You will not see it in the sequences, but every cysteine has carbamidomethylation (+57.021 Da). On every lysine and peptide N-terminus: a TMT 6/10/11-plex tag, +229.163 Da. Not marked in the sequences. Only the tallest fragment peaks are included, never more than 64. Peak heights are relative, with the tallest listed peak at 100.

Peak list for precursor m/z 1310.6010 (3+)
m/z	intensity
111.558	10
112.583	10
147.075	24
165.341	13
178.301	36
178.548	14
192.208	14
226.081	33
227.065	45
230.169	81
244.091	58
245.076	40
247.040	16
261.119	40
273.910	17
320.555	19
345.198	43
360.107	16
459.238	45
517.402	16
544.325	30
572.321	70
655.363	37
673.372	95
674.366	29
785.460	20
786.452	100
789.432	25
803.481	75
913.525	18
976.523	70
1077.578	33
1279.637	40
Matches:
1. DNLTLW[+3.9949]TSDM[+15.9949]QGDGEEQNKEALQDVEDENQ | 0.40
Observed mass: 3928.781 Da
Fragment ions:
111.558	10	?
112.583	10	?
147.075	24	y1
165.341	13	?
178.301	36	?
178.548	14	?
192.208	14	?
226.081	33	?
227.065	45	int. ED-H2O
230.169	81	whole tag
244.091	58	y2-NH3
245.076	40	int. ED
247.040	16	?
261.119	40	y2
273.910	17	?
320.555	19	?
345.198	43	b1
360.107	16	?
459.238	45	b2
517.402	16	?
544.325	30	a3
572.321	70	b3
655.363	37	b4-H2O
673.372	95	b4
674.366	29	?
785.460	20	?
786.452	100	b5
789.432	25	?
803.481	75	?
913.525	18	?
976.523	70	b6
1077.578	33	b7
1279.637	40	b9

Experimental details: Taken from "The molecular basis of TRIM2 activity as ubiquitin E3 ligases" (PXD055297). The study covers Homo sapiens and Mus musculus. Conditions of this sample: method: TMT isobaric labelling, high pH reversed-phase fractionation, nanoLC-MS/MS DDA; fraction: fraction 7. Enzymatic digestion was performed using trypsin. Precursor fragmentation: HCD.